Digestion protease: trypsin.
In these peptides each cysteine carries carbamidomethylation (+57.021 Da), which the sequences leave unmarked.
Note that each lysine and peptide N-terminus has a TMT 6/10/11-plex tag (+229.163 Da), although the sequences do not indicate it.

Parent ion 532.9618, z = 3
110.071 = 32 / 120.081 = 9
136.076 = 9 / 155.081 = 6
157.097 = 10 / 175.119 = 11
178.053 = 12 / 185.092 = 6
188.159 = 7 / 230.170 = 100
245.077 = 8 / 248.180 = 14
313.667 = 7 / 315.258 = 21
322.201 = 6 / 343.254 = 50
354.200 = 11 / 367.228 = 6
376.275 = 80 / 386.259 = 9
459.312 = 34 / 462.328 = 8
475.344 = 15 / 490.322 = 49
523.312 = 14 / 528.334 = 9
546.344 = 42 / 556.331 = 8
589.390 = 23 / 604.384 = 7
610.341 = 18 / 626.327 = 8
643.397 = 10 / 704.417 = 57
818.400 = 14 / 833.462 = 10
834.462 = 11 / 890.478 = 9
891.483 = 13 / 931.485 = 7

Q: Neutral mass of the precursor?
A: 1595.864 Da, from (m/z − 1.00728) × 3.

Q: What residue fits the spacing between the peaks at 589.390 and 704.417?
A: The gap is 115.027, which matches aspartate (D), residue mass 115.027.

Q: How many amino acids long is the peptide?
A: Residues: 10.

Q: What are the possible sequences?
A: IFVDEGPSM(ox)K
Probability correct: 0.99
Alternative assignments: n/a

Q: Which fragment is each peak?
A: 376.275 (y1), 523.312 (y2), 610.341 (y3), 354.200 (y4^2+), 343.254 (b1), 490.322 (b2), 589.390 (b3), 704.417 (b4), 833.462 (b5), 890.478 (b6), 459.312 (y2-CH4SO), 546.344 (y3-CH4SO), 643.397 (y4-CH4SO), 322.201 (y4-CH4SO^2+), 315.258 (a1), 462.328 (a2), 155.081 (internal GP), 157.097 (internal PS-CO), 185.092 (internal PS), 245.077 (internal DE), 120.081 (immonium F), 230.170 (whole tag)

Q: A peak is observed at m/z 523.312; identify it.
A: You are looking at y2 at m/z 523.312, which corresponds to the last 2 residues (MK), charge 1+.

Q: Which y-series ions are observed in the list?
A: y1, y2, y3 and y4.

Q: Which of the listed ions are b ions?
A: b1, b2, b3, b4, b5 and b6.

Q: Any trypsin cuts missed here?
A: Count: 0.